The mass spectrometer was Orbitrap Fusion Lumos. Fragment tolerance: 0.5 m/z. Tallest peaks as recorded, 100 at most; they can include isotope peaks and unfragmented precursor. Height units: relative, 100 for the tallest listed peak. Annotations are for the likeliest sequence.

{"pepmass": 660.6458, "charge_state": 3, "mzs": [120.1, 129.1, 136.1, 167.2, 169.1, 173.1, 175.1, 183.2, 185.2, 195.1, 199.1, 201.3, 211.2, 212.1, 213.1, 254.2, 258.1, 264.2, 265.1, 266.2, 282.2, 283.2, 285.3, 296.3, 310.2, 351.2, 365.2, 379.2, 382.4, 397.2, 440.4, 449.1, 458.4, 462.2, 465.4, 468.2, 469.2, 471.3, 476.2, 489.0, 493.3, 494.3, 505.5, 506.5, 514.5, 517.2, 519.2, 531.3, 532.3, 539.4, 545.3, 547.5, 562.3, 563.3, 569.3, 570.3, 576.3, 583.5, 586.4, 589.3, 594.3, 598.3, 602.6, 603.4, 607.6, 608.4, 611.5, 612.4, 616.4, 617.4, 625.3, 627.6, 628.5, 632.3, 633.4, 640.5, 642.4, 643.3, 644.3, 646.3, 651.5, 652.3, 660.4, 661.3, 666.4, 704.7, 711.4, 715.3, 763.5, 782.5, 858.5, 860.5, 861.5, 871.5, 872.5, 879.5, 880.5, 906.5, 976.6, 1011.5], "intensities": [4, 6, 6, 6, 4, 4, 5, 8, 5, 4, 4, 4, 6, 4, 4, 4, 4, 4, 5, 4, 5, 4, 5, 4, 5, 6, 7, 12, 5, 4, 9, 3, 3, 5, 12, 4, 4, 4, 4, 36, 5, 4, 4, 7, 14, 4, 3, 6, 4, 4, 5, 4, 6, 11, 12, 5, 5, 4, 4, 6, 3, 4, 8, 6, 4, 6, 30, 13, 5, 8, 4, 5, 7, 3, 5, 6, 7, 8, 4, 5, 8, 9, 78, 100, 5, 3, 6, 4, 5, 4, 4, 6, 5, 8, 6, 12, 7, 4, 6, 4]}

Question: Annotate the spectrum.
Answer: {"489.0": "y(10)++", "569.3": "y(5)+", "879.5": "y(9)+", "643.3": "y(13)++", "880.5": "y(9)+ 13C", "976.6": "y(10)+", "640.5": "y(6)+", "711.4": "y(7)+", "175.1": "y(1)+", "185.2": "b(2)+", "570.3": "y(5)+ 13C", "782.5": "y(8)+", "586.4": "b(13)-H3PO4++"}

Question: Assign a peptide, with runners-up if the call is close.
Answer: SPDLPNAAS(+79.97)APPAAAPEAPR
Estimated confidence: 0.90
Lower-ranked matches: S(+79.97)PDLPNAASAPPAAAPEAPR 0.10

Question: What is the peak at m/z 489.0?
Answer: m/z 489.0 = y(10)++; the last 10 residues (PPAAAPEAPR), charge 2+.

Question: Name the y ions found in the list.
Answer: y1, y5, y6, y7, y8, y9, y10 and y13.

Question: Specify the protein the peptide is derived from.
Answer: Protein phosphatase 1J (PPM1J, Q5JR12), residues 25 to 44.